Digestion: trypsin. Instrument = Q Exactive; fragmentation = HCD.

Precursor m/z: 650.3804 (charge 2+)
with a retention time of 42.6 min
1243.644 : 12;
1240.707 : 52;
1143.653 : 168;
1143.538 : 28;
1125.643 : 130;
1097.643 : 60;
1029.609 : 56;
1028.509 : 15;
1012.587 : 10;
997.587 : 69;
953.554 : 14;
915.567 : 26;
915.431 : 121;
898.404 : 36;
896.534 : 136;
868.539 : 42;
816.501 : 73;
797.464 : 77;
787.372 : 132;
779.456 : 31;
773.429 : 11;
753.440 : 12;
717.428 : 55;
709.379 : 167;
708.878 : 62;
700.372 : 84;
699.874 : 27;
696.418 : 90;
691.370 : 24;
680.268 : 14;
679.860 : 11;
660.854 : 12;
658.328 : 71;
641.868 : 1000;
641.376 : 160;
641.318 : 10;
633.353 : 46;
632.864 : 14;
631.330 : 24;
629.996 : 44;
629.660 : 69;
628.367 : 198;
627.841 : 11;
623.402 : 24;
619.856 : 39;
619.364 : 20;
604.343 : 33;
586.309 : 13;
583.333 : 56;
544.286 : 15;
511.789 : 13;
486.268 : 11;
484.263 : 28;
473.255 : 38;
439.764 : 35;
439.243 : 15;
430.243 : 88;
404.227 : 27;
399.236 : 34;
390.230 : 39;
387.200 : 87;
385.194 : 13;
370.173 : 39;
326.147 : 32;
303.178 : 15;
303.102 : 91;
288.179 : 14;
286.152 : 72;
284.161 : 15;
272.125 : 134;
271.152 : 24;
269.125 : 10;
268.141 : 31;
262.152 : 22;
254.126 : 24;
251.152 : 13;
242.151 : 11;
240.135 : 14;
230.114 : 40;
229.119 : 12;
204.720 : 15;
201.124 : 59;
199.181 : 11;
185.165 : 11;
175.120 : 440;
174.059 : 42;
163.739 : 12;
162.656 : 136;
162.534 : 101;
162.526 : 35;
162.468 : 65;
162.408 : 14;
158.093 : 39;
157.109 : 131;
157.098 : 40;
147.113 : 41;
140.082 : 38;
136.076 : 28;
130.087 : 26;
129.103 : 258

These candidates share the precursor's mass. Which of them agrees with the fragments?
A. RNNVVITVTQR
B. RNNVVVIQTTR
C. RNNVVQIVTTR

Option A.

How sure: almost certain
Fragment ions: y1-H2O+ (157.109); y1-NH3+ (158.093); y1+ (175.120); int(TV) (201.124); int(TQ) (230.114); b2-NH3+ (254.126); b2+ (271.152); y2-NH3+ (286.152); y2+ (303.178); b3+ (385.194); y3-NH3+ (387.200); b7-H2O++ (390.230); b7++ (399.236); y3+ (404.227); b8-H2O++ (439.764); b4+ (484.263); y4-NH3+ (486.268); b5+ (583.333); y5+ (604.343); prec-H2O++ (641.376); prec-NH3++ (641.868); b6+ (696.418); y6+ (717.428); b7-H2O+ (779.456); b7+ (797.464); y7+ (816.501); a8+ (868.539); b8+ (896.534); y8+ (915.567); b9+ (997.587); y9-NH3+ (1012.587); y9+ (1029.609); a10+ (1097.643); b10+ (1125.643); y10+ (1143.653)